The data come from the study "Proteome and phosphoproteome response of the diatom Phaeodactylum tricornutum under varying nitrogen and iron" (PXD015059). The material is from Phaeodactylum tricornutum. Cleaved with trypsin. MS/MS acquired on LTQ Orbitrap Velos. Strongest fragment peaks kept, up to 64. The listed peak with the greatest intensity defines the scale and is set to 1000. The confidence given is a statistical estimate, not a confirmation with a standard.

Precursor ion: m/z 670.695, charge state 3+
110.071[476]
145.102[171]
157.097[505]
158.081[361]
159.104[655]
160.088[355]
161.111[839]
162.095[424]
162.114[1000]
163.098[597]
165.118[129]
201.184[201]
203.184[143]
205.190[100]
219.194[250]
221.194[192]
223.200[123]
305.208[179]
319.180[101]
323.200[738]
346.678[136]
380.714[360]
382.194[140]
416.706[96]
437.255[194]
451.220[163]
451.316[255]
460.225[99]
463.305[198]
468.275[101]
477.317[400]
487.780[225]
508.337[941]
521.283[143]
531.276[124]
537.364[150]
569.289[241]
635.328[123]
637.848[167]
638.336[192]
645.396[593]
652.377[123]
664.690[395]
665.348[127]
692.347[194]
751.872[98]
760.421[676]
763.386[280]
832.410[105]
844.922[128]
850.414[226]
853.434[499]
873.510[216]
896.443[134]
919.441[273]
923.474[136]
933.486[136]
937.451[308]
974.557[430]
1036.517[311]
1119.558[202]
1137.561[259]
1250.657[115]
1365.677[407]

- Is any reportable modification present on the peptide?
  Yes, report an iTRAQ 8-plex tag on the N-terminus and an iTRAQ 8-plex tag on K14.

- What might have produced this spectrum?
  [iTRAQ8plex]-SENGASSVTIDHGK[iTRAQ8plex], high

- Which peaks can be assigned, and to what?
  508.337 [y2]; 323.200 [y3++]; 760.421 [y4]; 645.396 [y3]; 110.071 [imm H]; 974.557 [y6]; 1365.677 [b11]; 664.690 [parent-H2O+++]; 380.714 [y4++]; 1036.517 [b8]; 937.451 [b7]; 763.386 [b5]; 919.441 [b7-H2O]; 1137.561 [b9]; 451.316 [y1]; 850.414 [b6]; 487.780 [y6++]; 873.510 [y5]; 1119.558 [b9-H2O]; 692.347 [b4]; 437.255 [y5++]; 521.283 [b2]; 635.328 [b3]; 1250.657 [b10]; 832.410 [b6-H2O]; 751.872 [b12++]

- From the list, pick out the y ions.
  y1, y2, y3, y4, y5 and y6.

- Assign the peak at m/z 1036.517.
  It is b8 at m/z 1036.517: the first 8 residues (SENGASSV), charge 1+.

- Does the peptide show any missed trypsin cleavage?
  No.

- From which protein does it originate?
  SET domain-containing protein (PTTT1_LOCUS2480, A0A8J9RY90), residues 22 to 35.